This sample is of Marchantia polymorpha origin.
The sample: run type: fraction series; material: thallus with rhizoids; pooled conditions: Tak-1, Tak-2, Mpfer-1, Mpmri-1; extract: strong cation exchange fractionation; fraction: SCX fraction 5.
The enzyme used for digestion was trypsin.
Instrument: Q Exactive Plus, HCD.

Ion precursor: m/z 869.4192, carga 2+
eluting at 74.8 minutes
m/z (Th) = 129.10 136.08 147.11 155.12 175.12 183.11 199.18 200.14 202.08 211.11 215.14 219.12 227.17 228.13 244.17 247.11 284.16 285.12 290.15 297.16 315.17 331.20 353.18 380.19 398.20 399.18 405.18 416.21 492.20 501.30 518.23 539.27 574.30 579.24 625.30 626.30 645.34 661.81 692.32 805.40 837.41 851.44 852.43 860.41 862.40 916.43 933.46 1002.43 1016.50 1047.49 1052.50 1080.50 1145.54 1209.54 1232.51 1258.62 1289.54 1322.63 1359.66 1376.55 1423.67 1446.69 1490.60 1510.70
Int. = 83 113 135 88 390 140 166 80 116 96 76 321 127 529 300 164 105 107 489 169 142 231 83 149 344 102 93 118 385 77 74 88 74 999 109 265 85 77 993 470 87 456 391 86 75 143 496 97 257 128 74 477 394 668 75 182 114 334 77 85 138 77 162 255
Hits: {"LNSTLEM(ox)QILSSDDR": "near certain"}
Modified residues: oxidation on M7
Precursor error: -0.7 ppm
Bonds covered: 12 of 14
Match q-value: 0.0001
Species: Marchantia polymorpha
Observed mass: 1736.824 Da
Peaks accounted for:
- 175.12: y1
- 199.18: IL-CO internal
- 200.14: a2
- 202.08: NS internal
- 211.11: b2-NH3
- 215.14: TL internal
- 227.17: IL internal
- 228.13: b2
- 290.15: y2
- 297.16: b3-H2O
- 315.17: b3
- 398.20: b4-H2O
- 399.18: b4-NH3
- 416.21: b4
- 492.20: y4
- 518.23: LEM(ox)Q internal
- 579.24: y5
- 661.81: y11++
- 692.32: y6
- 805.40: y7
- 860.41: precursor-H2O++
- 916.43: y8-NH3
- 933.46: y8
- 1016.50: y9-CH4SO
- 1080.50: y9
- 1145.54: y10-CH4SO
- 1209.54: y10
- 1258.62: y11-CH4SO
- 1322.63: y11
- 1423.67: y12
- 1510.70: y13